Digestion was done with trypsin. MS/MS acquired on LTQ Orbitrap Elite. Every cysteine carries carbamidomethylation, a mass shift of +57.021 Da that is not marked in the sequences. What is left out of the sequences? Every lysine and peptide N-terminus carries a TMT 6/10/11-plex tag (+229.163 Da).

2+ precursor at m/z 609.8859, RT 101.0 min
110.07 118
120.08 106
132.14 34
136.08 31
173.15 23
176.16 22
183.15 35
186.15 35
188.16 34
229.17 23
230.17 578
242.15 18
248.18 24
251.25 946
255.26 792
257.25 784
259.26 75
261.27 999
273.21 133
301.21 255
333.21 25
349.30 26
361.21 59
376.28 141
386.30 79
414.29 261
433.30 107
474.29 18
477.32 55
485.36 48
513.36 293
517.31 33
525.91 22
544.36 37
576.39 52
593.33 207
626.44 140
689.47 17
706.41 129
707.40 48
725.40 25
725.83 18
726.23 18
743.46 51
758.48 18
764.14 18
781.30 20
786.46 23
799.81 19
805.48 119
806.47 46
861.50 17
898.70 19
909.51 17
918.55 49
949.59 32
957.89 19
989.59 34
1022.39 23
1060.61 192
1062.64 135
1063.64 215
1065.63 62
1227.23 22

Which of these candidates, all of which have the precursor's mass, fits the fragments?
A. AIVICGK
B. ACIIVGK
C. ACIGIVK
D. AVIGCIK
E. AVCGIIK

Option A, AIVICGK. Matching b and y ions: 9 for A, 4 for B, 2 for C, 4 for D and 2 for E.

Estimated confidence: 0.99
Peak identities: intact tag = 230.17; a1 = 273.21; b1 = 301.21; y1 = 376.28; a2 = 386.30; b2 = 414.29; y2 = 433.30; a3 = 485.36; b3 = 513.36; y3 = 593.33; b4 = 626.44; y4 = 706.41; y5 = 805.48